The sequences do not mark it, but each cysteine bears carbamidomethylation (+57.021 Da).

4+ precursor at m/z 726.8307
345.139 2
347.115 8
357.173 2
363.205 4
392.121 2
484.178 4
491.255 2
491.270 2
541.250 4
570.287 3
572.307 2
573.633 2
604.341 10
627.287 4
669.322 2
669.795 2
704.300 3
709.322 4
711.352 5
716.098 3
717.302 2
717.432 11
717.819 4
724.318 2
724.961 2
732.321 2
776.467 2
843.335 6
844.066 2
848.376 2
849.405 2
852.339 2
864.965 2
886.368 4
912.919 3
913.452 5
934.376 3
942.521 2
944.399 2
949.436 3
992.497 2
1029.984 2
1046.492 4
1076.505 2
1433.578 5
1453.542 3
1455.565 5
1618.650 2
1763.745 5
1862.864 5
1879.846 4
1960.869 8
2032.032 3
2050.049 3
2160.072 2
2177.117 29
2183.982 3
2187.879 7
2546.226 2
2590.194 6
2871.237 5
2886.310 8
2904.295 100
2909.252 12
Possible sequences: no peptide assigned
Neutral mass: 2903.294 Da

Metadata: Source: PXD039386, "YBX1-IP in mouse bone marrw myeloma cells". This one is from Mus musculus. Cleaved with trypsin. Fragmentation by CID; spectra measured on Q Exactive HF.